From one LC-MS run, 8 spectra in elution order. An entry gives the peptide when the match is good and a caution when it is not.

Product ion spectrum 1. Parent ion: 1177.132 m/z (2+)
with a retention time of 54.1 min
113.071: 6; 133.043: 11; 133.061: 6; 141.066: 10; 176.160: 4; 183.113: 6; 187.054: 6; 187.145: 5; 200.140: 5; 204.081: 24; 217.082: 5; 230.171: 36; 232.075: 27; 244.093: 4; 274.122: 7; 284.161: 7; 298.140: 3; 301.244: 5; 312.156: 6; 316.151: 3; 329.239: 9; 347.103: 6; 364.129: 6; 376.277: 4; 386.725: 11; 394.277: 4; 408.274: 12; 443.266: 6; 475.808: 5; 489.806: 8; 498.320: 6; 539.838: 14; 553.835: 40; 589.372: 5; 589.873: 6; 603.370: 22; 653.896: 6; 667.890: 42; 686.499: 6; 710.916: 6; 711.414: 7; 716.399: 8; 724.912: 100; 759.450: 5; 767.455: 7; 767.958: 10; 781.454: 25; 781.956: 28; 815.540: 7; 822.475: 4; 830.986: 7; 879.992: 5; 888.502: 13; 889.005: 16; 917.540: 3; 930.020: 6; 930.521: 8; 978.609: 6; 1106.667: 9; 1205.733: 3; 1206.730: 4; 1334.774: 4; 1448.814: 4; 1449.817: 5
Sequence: [TMT6plex]-VK[TMT6plex]EYQVENIVDTLC[Carbamidomethyl]AN
Conf.: 99%
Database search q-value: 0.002
Protein: Cullin-associated NEDD8-dissociated protein 2 (Cand2, Q6ZQ73)
Position in protein: 79-94
Species: Mus musculus
Cleavage: one end was not made by the enzyme
Residues the ladder does not order: T12-L13, C14-A15
Assignments: {"imm. C(cam)": 133.04, "y1": 133.06, "whole tag": 230.17, "int VDT-H2O": 298.14, "a1": 301.24, "int VDT": 316.15, "b1": 329.24, "y3-NH3": 347.10, "y3": 364.13, "b2": 686.50, "b8-NH3 2+": 716.40, "b8 2+": 724.91, "b9 2+": 781.45, "b9 2+ iso1": 781.96, "b3": 815.54, "b10-NH3 2+": 822.48, "b10 2+": 830.99, "b11-NH3 2+": 879.99, "b11 2+": 888.50, "b11 2+ iso1": 889.01, "b12-H2O 2+": 930.02, "b12-NH3 2+": 930.52, "b4": 978.61, "b5": 1106.67, "b6": 1205.73, "b6 iso1": 1206.73, "b7": 1334.77, "b8": 1448.81, "b8 iso1": 1449.82}

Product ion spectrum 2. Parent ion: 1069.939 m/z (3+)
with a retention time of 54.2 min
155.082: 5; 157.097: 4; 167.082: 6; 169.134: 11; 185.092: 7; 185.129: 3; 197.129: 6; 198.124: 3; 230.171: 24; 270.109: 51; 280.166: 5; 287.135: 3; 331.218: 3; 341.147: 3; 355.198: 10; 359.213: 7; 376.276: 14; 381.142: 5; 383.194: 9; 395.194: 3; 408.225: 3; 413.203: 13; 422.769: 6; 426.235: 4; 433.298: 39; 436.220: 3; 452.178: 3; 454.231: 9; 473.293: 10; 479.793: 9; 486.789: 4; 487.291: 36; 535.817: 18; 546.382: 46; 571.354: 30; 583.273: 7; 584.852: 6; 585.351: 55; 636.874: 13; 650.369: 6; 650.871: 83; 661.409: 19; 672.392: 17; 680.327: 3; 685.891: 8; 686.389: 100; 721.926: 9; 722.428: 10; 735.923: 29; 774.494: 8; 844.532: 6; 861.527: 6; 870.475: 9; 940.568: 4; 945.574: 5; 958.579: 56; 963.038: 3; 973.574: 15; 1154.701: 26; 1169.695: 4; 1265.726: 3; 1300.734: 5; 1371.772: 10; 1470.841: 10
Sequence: [TMT6plex]-EQK[TMT6plex]EPVMAVPGDLAEPVPSLDLGK[TMT6plex] via the M+1 peak
Conf.: 99%
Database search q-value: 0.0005
Protein: Myozenin-3 (Myoz3, Q8R4E4)
Position in protein: 5-28
Species: Mus musculus
Residues the ladder does not order: Q2-K3, P10-D12, L13-E15, P16-V17
Assignments: {"int PG": 155.08, "int PS-CO": 157.10, "int PS-H2O": 167.08, "int PV-CO": 169.13, "int PS": 185.09, "int LA": 185.13, "int PV": 197.13, "whole tag": 230.17, "int PGD": 270.11, "a1": 331.22, "b1": 359.21, "y1": 376.28, "int PGDL": 383.19, "int PSLD": 413.20, "b3 2+": 422.77, "y2": 433.30, "int PGDLA": 454.23, "y7 2+": 479.79, "b4 2+": 487.29, "b5 2+": 535.82, "y3": 546.38, "int PGDLAE": 583.27, "b6 2+": 585.35, "b7 2+": 650.87, "y4": 661.41, "b8 2+": 686.39, "b9 2+": 735.92, "y5": 774.49, "b3": 844.53, "y6": 861.53, "b12 2+": 870.48, "y7-H2O": 940.57, "a4": 945.57, "y7": 958.58, "b4": 973.57, "y9": 1154.70, "b6": 1169.70, "y10-H2O": 1265.73, "b7": 1300.73, "b8": 1371.77, "b9": 1470.84}

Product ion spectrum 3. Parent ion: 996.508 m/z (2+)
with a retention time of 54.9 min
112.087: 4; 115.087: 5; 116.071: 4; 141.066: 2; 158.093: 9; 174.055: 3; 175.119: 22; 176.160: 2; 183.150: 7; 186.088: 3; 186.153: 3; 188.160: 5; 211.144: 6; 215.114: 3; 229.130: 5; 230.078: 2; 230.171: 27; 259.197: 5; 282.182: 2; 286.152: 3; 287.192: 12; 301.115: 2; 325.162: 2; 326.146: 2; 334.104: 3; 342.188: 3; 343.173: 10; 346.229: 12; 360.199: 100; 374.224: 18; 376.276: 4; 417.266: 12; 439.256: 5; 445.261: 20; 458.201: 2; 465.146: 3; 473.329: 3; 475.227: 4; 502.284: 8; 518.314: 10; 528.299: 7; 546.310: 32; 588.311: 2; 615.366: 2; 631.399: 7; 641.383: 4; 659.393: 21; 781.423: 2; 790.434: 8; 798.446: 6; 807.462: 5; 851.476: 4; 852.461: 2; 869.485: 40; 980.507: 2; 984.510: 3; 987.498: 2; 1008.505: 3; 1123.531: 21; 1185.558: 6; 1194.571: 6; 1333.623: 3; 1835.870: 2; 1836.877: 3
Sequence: [TMT6plex]-GSATLMW[Dioxidation]DAPLLDGGAR
Conf.: 90%
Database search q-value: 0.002
Protein: Titin (Ttn, A2ASS6)
Position in protein: 30252-30268
Species: Mus musculus
Residues the ladder does not order: P10-L11, G14-A16
Assignments: {"imm. R-NH3": 112.09, "y1-NH3": 158.09, "y1": 175.12, "int PL-CO": 183.15, "int GGA": 186.09, "int PL": 211.14, "y2-NH3": 229.13, "int DGG": 230.08, "whole tag": 230.17, "a1": 259.20, "int APL": 282.18, "y3-NH3": 286.15, "b1": 287.19, "int DGGA": 301.12, "int W[Dioxidation]D": 334.10, "y4-H2O": 342.19, "y4-NH3": 343.17, "a2": 346.23, "y4": 360.20, "b2": 374.22, "a3": 417.27, "int PLLD": 439.26, "b3": 445.26, "y5-NH3": 458.20, "int MW[Dioxidation]D": 465.15, "y5": 475.23, "a4": 518.31, "b4-H2O": 528.30, "b4": 546.31, "y6": 588.31, "a5": 631.40, "b5-H2O": 641.38, "b5": 659.39, "y8-NH3": 781.42, "b6": 790.43, "y8": 798.45, "y9-H2O": 851.48, "y9-NH3": 852.46, "y9": 869.49, "a7": 980.51, "y10": 984.51, "prec-H2O 2+": 987.50, "b7": 1008.51, "b8": 1123.53, "y11-NH3": 1185.56, "b9": 1194.57, "y12": 1333.62}

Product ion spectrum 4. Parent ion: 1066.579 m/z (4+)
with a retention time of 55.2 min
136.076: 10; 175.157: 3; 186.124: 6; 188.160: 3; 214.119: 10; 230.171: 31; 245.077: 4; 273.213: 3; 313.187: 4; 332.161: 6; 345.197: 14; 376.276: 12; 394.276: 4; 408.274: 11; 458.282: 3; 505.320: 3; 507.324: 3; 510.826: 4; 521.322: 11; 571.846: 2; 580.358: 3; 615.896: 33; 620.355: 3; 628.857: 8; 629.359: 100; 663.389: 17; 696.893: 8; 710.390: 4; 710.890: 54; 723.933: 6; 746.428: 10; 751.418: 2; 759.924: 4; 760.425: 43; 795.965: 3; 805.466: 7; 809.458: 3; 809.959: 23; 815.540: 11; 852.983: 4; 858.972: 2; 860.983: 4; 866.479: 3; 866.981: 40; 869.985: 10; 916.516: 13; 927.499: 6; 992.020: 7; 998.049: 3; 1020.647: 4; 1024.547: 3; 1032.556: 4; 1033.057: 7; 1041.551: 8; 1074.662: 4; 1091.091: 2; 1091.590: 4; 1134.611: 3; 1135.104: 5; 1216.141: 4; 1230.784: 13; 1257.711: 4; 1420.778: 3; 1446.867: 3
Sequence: [TMT6plex]-DLK[TMT6plex]PETDYVVNVYSVVEDEYSEPLK[TMT6plex]GTEK[TMT6plex] via the M+1 peak
Conf.: 99%
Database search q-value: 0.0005
Protein: Collagen alpha-1(XII) chain (Col12a1, Q60847)
Position in protein: 1443-1471
Species: Mus musculus
Residues the ladder does not order: P4-E5, S14-V15, S21-E22, P23-L24, G26-T27
Assignments: {"imm. Y": 136.08, "int VN-CO": 186.12, "int VN": 214.12, "whole tag": 230.17, "int ED": 245.08, "int VVN": 313.19, "b1": 345.20, "y1": 376.28, "b3 2+": 408.27, "b2": 458.28, "y2": 505.32, "y5 2+": 510.83, "b5 2+": 521.32, "b6 2+": 571.85, "y7 2+": 615.90, "b7-H2O 2+": 620.36, "b7 2+": 629.36, "y4": 663.39, "b8 2+": 710.89, "y9 2+": 723.93, "b9-H2O 2+": 751.42, "b9 2+": 760.43, "y10 2+": 805.47, "b10 2+": 809.96, "b3": 815.54, "y11-H2O 2+": 860.98, "b11 2+": 866.98, "y11 2+": 869.99, "b12 2+": 916.52, "y12 2+": 927.50, "y13 2+": 992.02, "b13 2+": 998.05, "y5": 1020.65, "b14-H2O 2+": 1032.56, "b14-NH3 2+": 1033.06, "b15 2+": 1091.09, "b15 2+ iso1": 1091.59, "y16 2+": 1134.61, "y16 2+ iso1": 1135.10, "y17 2+": 1216.14, "y7": 1230.78, "b7": 1257.71, "b8": 1420.78, "y9": 1446.87}

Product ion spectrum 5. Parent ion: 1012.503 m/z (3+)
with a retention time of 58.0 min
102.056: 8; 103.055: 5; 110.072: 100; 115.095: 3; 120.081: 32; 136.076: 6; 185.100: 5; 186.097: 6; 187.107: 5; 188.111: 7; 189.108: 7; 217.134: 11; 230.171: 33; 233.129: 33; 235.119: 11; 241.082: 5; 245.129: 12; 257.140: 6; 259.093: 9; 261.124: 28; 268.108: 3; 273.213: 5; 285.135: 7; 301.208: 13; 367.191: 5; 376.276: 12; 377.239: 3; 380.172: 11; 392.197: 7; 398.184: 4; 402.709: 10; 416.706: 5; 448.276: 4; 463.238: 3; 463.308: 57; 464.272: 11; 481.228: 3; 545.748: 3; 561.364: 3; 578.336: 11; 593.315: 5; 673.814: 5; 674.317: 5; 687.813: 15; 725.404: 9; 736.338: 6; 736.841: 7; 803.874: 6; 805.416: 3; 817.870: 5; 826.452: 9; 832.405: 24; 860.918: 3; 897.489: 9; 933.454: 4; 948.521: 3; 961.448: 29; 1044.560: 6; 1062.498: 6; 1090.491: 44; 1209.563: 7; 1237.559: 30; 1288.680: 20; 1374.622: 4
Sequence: [TMT6plex]-AYED[Dehydrated]AAEEFHPYIPFFATFDSK[TMT6plex]
Conf.: 85%
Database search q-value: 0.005
Protein: Calsequestrin-1 (Casq1, O09165)
Position in protein: 196-217
Species: Mus musculus
Residues the ladder does not order: D4-A6, P14-F15
Assignments: {"imm. E": 102.06, "imm. H": 110.07, "imm. F": 120.08, "imm. Y": 136.08, "int PF-CO": 217.13, "whole tag": 230.17, "int PY-CO": 233.13, "int HP": 235.12, "int EE-H2O": 241.08, "int PF": 245.13, "int FH-CO": 257.14, "int EE": 259.09, "int PY": 261.12, "a1": 273.21, "int FH": 285.14, "b1": 301.21, "y1": 376.28, "int PFF": 392.20, "int HPY": 398.18, "int PFFA": 463.24, "y2": 463.31, "b2": 464.27, "y3": 578.34, "b3": 593.32, "b10 2+": 687.81, "y4": 725.40, "b11 2+": 736.34, "b11 2+ iso1": 736.84, "b12 2+": 817.87, "y5": 826.45, "b6": 832.41, "y6": 897.49, "a7": 933.45, "b7": 961.45, "y7": 1044.56, "a8": 1062.50, "b8": 1090.49, "a9": 1209.56, "b9": 1237.56, "y9": 1288.68, "b10": 1374.62}

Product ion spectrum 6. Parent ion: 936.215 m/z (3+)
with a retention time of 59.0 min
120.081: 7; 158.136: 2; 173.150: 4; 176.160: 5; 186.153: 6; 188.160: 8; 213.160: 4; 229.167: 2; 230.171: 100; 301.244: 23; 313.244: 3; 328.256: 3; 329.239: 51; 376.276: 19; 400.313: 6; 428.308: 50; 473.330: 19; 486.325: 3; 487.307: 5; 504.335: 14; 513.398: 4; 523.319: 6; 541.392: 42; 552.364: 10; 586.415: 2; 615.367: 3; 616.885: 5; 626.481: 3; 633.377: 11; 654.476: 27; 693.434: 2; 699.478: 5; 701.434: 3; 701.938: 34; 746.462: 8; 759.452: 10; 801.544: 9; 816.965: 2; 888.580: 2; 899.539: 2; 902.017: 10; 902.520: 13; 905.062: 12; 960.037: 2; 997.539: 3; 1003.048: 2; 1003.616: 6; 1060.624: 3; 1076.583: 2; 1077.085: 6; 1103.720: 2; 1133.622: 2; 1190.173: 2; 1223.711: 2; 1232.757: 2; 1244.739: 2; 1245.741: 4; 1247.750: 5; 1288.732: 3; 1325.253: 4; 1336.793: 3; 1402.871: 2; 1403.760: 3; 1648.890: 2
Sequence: [TMT6plex]-VVLLFSDGLDDGIEK[TMT6plex]LEQK[TMT6plex] via the M+1 peak
Conf.: 99%
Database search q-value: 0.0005
Protein: Collagen alpha-6(VI) chain (Col6a6, Q8C6K9)
Position in protein: 1297-1315
Species: Mus musculus
Residues the ladder does not order: G12-I13
Assignments: {"imm. F": 120.08, "int VL": 213.16, "whole tag": 230.17, "a1": 301.24, "b1": 329.24, "y1": 376.28, "a2": 400.31, "b2": 428.31, "y2-H2O": 486.33, "y2-NH3": 487.31, "y2": 504.34, "a3": 513.40, "b3": 541.39, "y5 2+": 552.36, "y3-H2O": 615.37, "y6 2+": 616.89, "a4": 626.48, "y3": 633.38, "b4": 654.48, "y8 2+": 701.94, "y4": 746.46, "y9 2+": 759.45, "b5": 801.54, "y10 2+": 816.97, "b6": 888.58, "y12 2+": 902.02, "y12 2+ iso1": 902.52, "y14 2+": 1003.05, "b8": 1060.62, "y15 2+": 1076.58, "y15 2+ iso1": 1077.09, "y5": 1103.72, "y6": 1232.76, "b10": 1288.73, "y8": 1402.87, "b11": 1403.76}

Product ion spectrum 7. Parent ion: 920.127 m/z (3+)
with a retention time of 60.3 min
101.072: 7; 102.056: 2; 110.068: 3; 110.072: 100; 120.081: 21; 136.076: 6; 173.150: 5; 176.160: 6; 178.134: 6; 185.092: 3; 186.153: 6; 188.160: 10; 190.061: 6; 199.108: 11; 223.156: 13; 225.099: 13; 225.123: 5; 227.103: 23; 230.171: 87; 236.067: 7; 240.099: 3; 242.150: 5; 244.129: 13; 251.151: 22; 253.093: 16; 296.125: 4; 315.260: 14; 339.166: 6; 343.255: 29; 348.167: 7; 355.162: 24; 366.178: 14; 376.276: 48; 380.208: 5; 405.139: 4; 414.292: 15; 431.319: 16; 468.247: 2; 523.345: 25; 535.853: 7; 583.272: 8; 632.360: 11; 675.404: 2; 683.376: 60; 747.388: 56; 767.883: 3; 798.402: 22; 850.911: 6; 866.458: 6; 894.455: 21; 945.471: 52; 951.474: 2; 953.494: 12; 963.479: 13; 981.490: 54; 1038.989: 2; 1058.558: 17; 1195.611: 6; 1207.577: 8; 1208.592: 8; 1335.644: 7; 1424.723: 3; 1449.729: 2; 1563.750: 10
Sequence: [TMT6plex]-LAW[Dioxidation]DFSPEQLDHLFDC[Carbamidomethyl]FK[TMT6plex]
Conf.: 90%
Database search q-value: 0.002
Protein: Ubiquitin carboxyl-terminal hydrolase 9X (Usp9x, P70398)
Position in protein: 456-473
Species: Mus musculus
Residues the ladder does not order: P7-E8, L10-D11
Assignments: {"imm. Q": 101.07, "imm. E": 102.06, "imm. H": 110.07, "imm. F": 120.08, "int SP": 185.09, "int PE-CO": 199.11, "int HL-CO": 223.16, "int DH-CO": 225.10, "int PE": 227.10, "whole tag": 230.17, "int QL": 242.15, "int HL": 251.15, "int DH": 253.09, "a1": 315.26, "b1": 343.26, "int PEQ": 355.16, "int LDH": 366.18, "y1": 376.28, "int AW[Dioxidation]D": 405.14, "b2": 414.29, "int PEQL": 468.25, "y2": 523.35, "int PEQLD": 583.27, "b3": 632.36, "y3": 683.38, "b4": 747.39, "y10-NH3 2+": 767.88, "y4": 798.40, "b12 2+": 850.91, "a5": 866.46, "b5": 894.46, "y5": 945.47, "a6": 953.49, "b6-H2O": 963.48, "b6": 981.49, "y6": 1058.56, "y7": 1195.61, "b8": 1207.58, "b9": 1335.64, "b11": 1563.75}

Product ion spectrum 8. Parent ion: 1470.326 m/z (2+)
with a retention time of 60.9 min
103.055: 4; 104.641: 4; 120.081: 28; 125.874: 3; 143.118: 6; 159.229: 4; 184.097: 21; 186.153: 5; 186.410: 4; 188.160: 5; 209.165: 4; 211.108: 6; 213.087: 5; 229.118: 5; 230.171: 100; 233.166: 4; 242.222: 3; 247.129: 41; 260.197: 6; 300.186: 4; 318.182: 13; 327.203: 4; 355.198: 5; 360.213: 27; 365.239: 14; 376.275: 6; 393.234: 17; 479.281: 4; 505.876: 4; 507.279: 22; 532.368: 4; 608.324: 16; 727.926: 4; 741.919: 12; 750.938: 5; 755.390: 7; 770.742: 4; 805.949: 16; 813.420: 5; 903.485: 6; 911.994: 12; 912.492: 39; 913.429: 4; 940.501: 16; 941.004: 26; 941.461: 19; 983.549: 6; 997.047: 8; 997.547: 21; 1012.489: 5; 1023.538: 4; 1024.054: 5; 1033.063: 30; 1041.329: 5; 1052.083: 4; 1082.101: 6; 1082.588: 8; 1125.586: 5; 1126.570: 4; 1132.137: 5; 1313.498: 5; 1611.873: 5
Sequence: [TMT6plex]-YNTFGEALK[Succinyl]QPDGIAVVGIFLK[TMT6plex] via the M+1 peak
Conf.: 40%
Assignments: {"imm. F": 120.08, "whole tag": 230.17, "int GIF": 318.18, "int AVVG": 327.20, "a1": 365.24, "y1": 376.28, "b1": 393.23, "a2": 479.28, "b2": 507.28, "b3": 608.32, "b4": 755.39, "b6": 941.46, "b7": 1012.49, "b8": 1125.59}

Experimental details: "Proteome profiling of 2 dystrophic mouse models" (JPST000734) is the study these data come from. Sample species: Mus musculus. Protein digestion was performed with trypsin. MS/MS on Q Exactive, fragmentation by HCD.